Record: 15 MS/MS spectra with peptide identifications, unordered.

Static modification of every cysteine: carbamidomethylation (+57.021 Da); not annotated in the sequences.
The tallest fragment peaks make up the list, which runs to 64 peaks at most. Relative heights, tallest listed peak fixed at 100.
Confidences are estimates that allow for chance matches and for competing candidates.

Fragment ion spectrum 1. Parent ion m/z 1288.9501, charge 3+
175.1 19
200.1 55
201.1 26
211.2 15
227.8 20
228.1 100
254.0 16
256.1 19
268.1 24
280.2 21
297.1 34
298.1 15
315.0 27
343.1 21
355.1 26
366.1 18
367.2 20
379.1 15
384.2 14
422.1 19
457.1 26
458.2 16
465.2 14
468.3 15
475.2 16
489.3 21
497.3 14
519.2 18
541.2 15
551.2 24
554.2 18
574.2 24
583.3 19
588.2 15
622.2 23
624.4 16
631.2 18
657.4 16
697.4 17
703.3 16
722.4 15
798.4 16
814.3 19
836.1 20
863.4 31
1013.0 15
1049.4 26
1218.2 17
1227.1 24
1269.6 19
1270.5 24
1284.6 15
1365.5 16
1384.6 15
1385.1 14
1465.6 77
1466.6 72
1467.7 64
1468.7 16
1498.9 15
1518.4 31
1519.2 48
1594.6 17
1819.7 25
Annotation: 175.1 y1 +R; 422.1 y3 +SC; 551.2 y4 +E; 622.2 y5 +A; 863.4 y7 +QL; 1049.4 y8 +W; 1269.6 y10 +GY; 1465.6 y12 +PV; 1284.6 y22++; 1384.6 y24++ +VT; 228.1 b2 +NL; 315.0 b3 +S; 475.2 b4 +C; 574.2 b5 +V; 631.2 b6 +G; 297.1 b3-H2O; 457.1 b4-H2O; 814.3 b8-NH3; 200.1 a2; 1819.7 y15 or y33++; 1466.6 y12 isotope
Candidates:
1. NLSCVGAEPVAVTDNLNFGSPEKPVGYWQLAESCR (0.90)
Share of listed intensity explained: 45%
Residues whose order the peaks leave open: N1-L2, A7-A11, V12-T13, D14-K23, P24-V25, G26-Y27, Q29-L30, S33-C34

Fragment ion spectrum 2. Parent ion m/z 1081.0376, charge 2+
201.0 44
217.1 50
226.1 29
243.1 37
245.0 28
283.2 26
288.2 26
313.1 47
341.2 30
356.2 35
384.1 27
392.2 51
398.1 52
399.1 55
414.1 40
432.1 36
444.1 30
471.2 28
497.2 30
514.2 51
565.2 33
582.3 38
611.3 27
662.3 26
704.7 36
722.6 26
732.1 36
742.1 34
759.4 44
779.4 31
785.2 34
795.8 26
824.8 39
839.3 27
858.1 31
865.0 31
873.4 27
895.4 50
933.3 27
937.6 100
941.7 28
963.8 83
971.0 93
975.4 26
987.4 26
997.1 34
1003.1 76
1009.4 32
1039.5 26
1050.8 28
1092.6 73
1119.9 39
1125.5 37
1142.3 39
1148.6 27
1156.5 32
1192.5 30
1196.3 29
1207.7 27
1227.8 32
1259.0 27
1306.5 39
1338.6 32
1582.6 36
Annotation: 895.4 y9; 1009.4 y10 +N; 1156.5 y11 +M[+15.9949]; 414.1 b5; 759.4 b8 +TPF; 356.2 y4-H2O; 444.1 y5-NH3; 497.2 b6-H2O; 987.4 b10-H2O
Candidates:
1. IGVSGTPFFVM[+15.9949]NGETFSGAVK (0.90)
Share of listed intensity explained: 13%
Residues whose order the peaks leave open: I1-G5, T6-F8, F9-V10, G13-K21

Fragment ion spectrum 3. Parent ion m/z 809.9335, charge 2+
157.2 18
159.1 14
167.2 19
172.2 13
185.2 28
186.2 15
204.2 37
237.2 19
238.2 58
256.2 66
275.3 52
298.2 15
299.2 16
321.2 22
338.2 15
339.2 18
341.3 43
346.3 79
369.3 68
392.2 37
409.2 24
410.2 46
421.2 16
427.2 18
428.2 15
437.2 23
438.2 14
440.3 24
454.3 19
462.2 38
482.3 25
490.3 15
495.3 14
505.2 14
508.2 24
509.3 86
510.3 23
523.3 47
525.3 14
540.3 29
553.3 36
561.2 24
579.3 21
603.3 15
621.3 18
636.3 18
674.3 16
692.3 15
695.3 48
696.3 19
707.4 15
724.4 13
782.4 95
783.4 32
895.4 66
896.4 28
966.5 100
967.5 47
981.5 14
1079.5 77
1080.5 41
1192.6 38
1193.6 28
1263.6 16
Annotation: 204.2 y2 +GK; 275.3 y3 +A; 346.3 y4 +A; 509.3 y5 +Y; 695.3 y6 +W; 782.4 y7 +S; 895.4 y8 +L; 966.5 y9 +A; 1079.5 y10 +L; 1192.6 y11 +L; 1263.6 y12 +A; 172.2 b2 +GN; 427.2 b5 +PSA; 540.3 b6 +L; 338.2 b4-H2O; 339.2 b4-NH3; 409.2 b5-H2O; 410.2 b5-NH3; 523.3 b6-NH3; 636.3 b7-NH3; 707.4 b8-NH3; 724.4 b8 or y14++; 159.1 Imm-W; 510.3 y5 isotope; 696.3 y6 isotope; 783.4 y7 isotope; 896.4 y8 isotope; 967.5 y9 isotope; 1080.5 y10 isotope; 1193.6 y11 isotope
Candidates:
1. GNPSALLALSWYAAGK (0.99)
Share of listed intensity explained: 59%
Residues whose order the peaks leave open: G1-N2, P3-S4, G15-K16

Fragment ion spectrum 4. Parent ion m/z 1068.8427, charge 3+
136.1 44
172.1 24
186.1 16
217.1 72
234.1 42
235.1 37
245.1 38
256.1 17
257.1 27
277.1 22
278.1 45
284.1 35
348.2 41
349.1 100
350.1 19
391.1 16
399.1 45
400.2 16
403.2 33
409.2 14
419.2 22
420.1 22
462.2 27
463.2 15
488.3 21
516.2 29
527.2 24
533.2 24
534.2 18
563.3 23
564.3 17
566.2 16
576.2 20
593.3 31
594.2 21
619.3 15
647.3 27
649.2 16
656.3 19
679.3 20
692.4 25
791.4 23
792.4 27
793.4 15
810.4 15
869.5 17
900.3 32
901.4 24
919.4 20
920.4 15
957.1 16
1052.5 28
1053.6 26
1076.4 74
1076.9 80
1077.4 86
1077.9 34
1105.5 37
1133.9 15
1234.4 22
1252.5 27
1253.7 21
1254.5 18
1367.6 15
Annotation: 234.1 y2 +SK; 349.1 y3 +D; 462.2 y4 +I; 563.3 y5 +T; 692.4 y6 +E; 791.4 y7 +V; 919.4 y8 +K; 1105.5 y10 +GE; 1252.5 y11 +F; 1367.6 y12 +D; 1076.9 y18++; 245.1 b2 +MI; 593.3 b5 +YNA; 576.2 b5-NH3; 647.3 b6-NH3; 810.4 b7-NH3; 217.1 a2; 136.1 Imm-Y; 350.1 y3 isotope; 920.4 y8 isotope; 1253.7 y11 isotope
Candidates:
1. MIYNAAYLIPWDQEEDFGEKVETIDSK (0.99)
Share of listed intensity explained: 39%
Residues whose order the peaks leave open: M1-I2, Y3-A5, A6-I9, P10-E15, G18-E19, S26-K27

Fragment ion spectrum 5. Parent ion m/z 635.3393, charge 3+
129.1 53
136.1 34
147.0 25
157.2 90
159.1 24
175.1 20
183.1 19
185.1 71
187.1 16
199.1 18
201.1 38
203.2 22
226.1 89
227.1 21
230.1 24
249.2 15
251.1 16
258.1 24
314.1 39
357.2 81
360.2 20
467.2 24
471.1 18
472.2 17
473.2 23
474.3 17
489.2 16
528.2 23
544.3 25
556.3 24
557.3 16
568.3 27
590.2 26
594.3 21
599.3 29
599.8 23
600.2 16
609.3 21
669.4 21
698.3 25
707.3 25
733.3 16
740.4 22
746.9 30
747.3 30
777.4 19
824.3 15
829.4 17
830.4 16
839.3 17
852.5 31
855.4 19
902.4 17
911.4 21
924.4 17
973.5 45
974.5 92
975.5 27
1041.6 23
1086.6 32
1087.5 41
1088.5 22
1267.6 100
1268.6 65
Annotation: 175.1 y1 +R; 609.3 y5; 829.4 y7 +GY; 973.5 y9 +GS; 1086.6 y10 +L; 544.3 y10++; 185.1 b2 +AI; 157.2 a2 or y1-H2O; 136.1 Imm-Y
Candidates:
1. AIQEFTQLGSGYHLAIR (0.90)
Share of listed intensity explained: 18%
Residues whose order the peaks leave open: A1-I2, Q3-Q7, G9-S10, G11-Y12, H13-I16

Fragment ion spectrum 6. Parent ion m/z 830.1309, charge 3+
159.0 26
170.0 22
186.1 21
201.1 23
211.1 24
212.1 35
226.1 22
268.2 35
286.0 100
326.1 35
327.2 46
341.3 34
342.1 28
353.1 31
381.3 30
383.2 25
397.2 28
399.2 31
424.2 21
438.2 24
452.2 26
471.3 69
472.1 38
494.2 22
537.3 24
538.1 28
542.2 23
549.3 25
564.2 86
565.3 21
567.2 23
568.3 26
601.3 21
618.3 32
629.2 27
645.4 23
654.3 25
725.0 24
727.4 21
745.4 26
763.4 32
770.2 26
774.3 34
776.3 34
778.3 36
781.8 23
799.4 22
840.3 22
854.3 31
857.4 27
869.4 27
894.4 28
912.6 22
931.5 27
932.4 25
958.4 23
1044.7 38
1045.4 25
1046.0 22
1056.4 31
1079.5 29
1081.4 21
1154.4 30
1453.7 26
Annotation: 471.3 y4; 857.4 y7 +ICI; 854.3 y15++; 1045.4 y18++ +WPV; 286.0 b3 +DGI; 399.2 b4 +I; 840.3 y7-NH3; 268.2 b3-H2O; 381.3 b4-H2O; 763.4 b7-H2O; 654.3 a6; 727.4 y6-NH3 or y12++; 159.0 Imm-W
Candidates:
1. DGIIWPVAIAPYHVVICIPNIK (0.90)
Share of listed intensity explained: 25%
Residues whose order the peaks leave open: D1-I3, W5-V7, A8-V15, I16-I18, P19-K22

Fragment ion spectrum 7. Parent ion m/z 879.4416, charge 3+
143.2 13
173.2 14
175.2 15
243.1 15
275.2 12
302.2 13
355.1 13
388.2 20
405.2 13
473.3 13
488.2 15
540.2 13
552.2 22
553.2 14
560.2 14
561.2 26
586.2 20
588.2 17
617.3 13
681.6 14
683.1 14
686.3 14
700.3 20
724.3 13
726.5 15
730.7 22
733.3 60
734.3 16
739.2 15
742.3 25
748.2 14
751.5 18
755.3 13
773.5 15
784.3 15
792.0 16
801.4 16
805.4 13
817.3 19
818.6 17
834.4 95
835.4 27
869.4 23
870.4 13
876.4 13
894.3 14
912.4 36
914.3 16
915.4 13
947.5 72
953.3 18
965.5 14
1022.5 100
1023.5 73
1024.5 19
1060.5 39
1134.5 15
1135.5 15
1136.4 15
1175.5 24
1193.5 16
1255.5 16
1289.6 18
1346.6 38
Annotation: 275.2 y2 +KK; 388.2 y3 +I; 733.3 y6 +TDE; 834.4 y7 +T; 965.5 y8 +M; 1022.5 y9 +G; 1135.5 y10 +I; 818.6 y15++; 586.2 b5; 801.4 b7 +QS; 914.3 b8 +I; 751.5 b14++; 1060.5 b20++; 817.3 y7-NH3; 947.5 y8-H2O; 1175.5 y11-NH3; 1289.6 y12-NH3; 784.3 b7-NH3; 742.3 b14-H2O++; 734.3 y6 isotope; 835.4 y7 isotope; 1023.5 y9 isotope
Candidates:
1. IDKDNQSISITDNGIGMTTDEIKK (0.99)
Share of listed intensity explained: 51%
Residues whose order the peaks leave open: I1-N5, Q6-S7, I10-G14, T19-D20

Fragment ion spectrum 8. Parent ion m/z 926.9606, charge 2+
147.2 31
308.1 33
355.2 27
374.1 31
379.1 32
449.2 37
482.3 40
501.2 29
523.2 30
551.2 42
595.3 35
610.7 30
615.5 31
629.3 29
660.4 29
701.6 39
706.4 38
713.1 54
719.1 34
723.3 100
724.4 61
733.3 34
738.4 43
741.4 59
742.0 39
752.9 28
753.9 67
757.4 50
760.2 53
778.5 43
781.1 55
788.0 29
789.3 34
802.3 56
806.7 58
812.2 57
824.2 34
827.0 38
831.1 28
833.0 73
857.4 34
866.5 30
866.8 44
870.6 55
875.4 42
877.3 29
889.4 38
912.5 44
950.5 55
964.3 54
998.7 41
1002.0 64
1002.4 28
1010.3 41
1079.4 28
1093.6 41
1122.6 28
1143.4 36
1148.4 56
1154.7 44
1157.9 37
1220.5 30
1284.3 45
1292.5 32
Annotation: 147.2 y1 +K; 482.3 y4 +TAY; 595.3 y5 +I; 866.5 y8 +EAA; 1093.6 y10 +NI; 1292.5 y12 +AQ; 870.6 y16++; 760.2 b7; 788.0 y15-H2O++
Candidates:
1. IM[+15.9949]GDQAQNIEAAITAYK (0.90)
Share of listed intensity explained: 13%
Residues whose order the peaks leave open: M2-Q5, A6-Q7, N8-I9, E10-A12, T14-Y16

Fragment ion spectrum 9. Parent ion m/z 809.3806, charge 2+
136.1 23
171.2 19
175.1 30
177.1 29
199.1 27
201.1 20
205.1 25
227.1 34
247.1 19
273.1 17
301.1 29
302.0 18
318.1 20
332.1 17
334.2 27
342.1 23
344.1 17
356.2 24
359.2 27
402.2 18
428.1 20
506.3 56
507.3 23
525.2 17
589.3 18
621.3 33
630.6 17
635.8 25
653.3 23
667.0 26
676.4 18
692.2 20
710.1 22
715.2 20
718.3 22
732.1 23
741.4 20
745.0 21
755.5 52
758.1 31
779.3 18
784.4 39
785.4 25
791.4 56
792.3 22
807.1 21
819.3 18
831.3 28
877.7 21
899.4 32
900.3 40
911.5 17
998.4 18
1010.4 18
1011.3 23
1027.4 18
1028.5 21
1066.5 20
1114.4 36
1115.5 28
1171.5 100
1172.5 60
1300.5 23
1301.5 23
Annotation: 175.1 y1 +R; 359.2 y3 +AL; 506.3 y4 +F; 621.3 y5 +D; 784.4 y6 +Y; 899.4 y7 +D; 1027.4 y8 +Q; 1114.4 y9 +S; 1171.5 y10 +G; 1300.5 y11 +E; 171.2 b2 +IG; 318.1 b3 +F; 1010.4 y8-NH3; 136.1 Imm-Y; 507.3 y4 isotope; 785.4 y6 isotope; 1115.5 y9 isotope; 1172.5 y10 isotope; 1301.5 y11 isotope
Candidates:
1. IGFEGSQDYDFALR (0.99)
Share of listed intensity explained: 37%
Residues whose order the peaks leave open: I1-G2, A12-L13

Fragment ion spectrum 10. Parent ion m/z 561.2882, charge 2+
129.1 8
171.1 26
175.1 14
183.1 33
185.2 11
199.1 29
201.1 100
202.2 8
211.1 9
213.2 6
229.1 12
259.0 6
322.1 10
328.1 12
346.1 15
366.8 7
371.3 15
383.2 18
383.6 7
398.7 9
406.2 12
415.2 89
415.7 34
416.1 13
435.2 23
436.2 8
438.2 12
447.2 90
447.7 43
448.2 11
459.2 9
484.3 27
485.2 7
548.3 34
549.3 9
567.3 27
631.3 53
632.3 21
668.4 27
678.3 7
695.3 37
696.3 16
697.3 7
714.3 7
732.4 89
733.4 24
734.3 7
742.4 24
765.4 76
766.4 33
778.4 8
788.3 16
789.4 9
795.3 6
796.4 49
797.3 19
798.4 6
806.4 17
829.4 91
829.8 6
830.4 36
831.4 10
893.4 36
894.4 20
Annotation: 175.1 y1 +R; 322.1 y2 +M[+15.9949]; 435.2 y3 +L; 548.3 y4 +L; 695.3 y5 +M[+15.9949]; 796.4 y6 +T; 398.7 y6++; 893.4 y7 +P; 447.2 y7++; 229.1 b2 +EV; 678.3 y5-NH3; 778.4 y6-H2O; 211.1 b2-H2O; 201.1 a2; 436.2 y3 isotope; 549.3 y4 isotope; 696.3 y5 isotope; 797.3 y6 isotope; 894.4 y7 isotope
Candidates:
1. EVPTM[+15.9949]LLM[+15.9949]R (0.99)
Share of listed intensity explained: 33%
Residues whose order the peaks leave open: E1-V2

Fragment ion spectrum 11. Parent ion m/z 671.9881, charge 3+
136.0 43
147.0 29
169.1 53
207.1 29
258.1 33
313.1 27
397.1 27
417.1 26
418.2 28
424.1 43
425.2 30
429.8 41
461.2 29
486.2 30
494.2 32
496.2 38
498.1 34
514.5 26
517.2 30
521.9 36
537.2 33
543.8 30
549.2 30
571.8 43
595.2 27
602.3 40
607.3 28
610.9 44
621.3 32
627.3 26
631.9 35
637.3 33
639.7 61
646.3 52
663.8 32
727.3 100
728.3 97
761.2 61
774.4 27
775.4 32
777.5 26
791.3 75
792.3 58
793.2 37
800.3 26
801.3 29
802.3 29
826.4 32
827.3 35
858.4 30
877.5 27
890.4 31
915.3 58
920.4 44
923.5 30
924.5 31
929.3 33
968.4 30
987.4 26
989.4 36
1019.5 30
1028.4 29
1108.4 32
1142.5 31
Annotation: 417.1 y3 +QNR; 791.3 y7; 890.4 y8 +V; 987.4 y9 +P; 494.2 y9++; 258.1 b2 +QE; 397.1 b6++; 514.5 b8++ +YA; 920.4 b16++; 774.4 y7-NH3; 136.0 Imm-Y
Candidates:
1. QEM[+15.9949]KPYYAPVGGM[+15.9949]IQNR (0.90)
Share of listed intensity explained: 17%
Residues whose order the peaks leave open: Q1-E2, M3-Y6, Y7-A8, G11-I14, Q15-N16

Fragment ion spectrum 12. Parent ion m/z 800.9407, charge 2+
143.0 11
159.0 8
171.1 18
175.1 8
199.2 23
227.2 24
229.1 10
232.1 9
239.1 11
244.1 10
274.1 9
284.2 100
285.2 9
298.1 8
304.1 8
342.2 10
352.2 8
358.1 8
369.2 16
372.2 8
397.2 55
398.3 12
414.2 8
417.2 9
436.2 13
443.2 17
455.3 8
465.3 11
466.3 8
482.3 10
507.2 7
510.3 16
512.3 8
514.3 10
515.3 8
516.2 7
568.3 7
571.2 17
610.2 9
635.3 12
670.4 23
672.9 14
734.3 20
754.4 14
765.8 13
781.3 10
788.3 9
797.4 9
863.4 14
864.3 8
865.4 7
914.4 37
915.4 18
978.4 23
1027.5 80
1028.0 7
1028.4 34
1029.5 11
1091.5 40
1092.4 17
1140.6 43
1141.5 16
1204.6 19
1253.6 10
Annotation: 175.1 y1 +R; 232.1 y2 +G; 436.2 y4 +GM[+15.9949]; 507.2 y5 +A; 635.3 y6 +Q; 734.3 y7 +V; 863.4 y8 +E; 978.4 y9 +D; 1091.5 y10 +L; 1204.6 y11 +I; 171.1 b2 +GI; 284.2 b3 +L; 397.2 b4 +L; 510.3 b5 +I; 143.0 a2; 369.2 a4; 482.3 a5; 398.3 b4 isotope; 864.3 y8 isotope; 1092.4 y10 isotope
Candidates:
1. GILLILDEVQAGM[+15.9949]GR (0.99)
Share of listed intensity explained: 40%
Residues whose order the peaks leave open: G1-I2, G12-M13

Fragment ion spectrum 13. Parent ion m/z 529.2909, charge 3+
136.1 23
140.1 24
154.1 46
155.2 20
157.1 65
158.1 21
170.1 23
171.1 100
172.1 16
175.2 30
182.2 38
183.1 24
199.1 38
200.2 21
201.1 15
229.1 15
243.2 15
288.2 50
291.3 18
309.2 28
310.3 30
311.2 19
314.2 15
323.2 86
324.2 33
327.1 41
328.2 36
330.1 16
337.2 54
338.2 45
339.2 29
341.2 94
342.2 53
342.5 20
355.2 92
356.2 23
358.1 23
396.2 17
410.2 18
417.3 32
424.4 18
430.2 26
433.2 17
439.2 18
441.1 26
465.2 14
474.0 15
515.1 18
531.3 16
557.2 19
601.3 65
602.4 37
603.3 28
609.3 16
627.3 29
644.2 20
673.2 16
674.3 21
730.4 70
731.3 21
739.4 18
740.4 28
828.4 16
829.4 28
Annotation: 175.2 y1 +R; 288.2 y2 +L; 417.3 y3 +E; 601.3 y5 +AL; 730.4 y6 +E; 157.1 y1-H2O; 396.2 b3-H2O; 627.3 b5-NH3; 739.4 b6-H2O; 644.2 y11++ or b5; 731.3 y6 isotope
Candidates:
1. LWNTEIVEALELR (0.99)
Share of listed intensity explained: 21%
Residues whose order the peaks leave open: L1-V7, A9-L10

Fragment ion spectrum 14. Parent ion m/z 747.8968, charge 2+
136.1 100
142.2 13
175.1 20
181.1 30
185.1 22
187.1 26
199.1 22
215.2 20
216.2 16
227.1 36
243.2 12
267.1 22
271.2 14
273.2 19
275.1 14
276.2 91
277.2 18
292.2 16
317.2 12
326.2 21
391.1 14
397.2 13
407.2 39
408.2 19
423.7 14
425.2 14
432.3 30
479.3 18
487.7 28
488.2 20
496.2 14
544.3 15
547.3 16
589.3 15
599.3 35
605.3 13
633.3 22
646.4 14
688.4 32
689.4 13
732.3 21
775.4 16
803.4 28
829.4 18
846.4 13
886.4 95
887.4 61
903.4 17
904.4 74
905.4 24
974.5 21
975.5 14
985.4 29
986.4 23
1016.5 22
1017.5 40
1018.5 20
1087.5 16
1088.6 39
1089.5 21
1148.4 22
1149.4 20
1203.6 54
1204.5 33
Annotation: 432.3 y4; 547.3 y5 +D; 646.4 y6 +V; 775.4 y7 +E; 903.4 y8 +Q; 1016.5 y9 +L; 185.1 b2 +LA; 479.3 b4 +MY; 136.1 Imm-Y
Candidates:
1. LAMYLQEVDAITK (0.99)
Share of listed intensity explained: 15%
Residues whose order the peaks leave open: L1-A2, M3-Y4, A10-K13

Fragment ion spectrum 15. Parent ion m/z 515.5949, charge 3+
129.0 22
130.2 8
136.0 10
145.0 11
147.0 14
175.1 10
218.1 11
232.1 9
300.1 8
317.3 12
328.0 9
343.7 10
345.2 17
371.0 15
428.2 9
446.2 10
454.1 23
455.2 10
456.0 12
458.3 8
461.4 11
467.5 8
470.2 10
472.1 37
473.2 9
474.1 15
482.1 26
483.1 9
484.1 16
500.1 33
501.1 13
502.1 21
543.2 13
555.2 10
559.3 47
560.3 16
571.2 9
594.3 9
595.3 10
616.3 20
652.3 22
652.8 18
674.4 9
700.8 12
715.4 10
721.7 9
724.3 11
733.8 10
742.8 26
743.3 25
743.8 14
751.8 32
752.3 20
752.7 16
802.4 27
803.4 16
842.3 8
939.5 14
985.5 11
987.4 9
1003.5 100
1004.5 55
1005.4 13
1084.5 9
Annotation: 147.0 y1 +K; 218.1 y2 +A; 317.3 y3 +V; 446.2 y4 +E; 559.3 y5 +I; 616.3 y6 +G; 715.4 y7 +V; 802.4 y8 +S; 939.5 y9 +H; 470.2 y9++; 652.3 y12++ +SNY; 700.8 y13++ +P; 145.0 b2 +SG; 743.3 b7; 129.0 y1-H2O; 428.2 y4-H2O; 136.0 Imm-Y; 560.3 y5 isotope; 803.4 y8 isotope
Candidates:
1. SGPSNYHSVGIEVAK (0.99)
Share of listed intensity explained: 30%
Residues whose order the peaks leave open: S1-G2, S4-Y6

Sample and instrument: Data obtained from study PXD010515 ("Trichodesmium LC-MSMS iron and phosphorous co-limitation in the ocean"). Sample species: Trichodesmium erythraeum IMS101. The sample: strain: IMS101. The proteins had been digested by trypsin. The peptides were measured on Orbitrap Fusion. Fragments were measured at unit resolution, so match them within 0.5 m/z.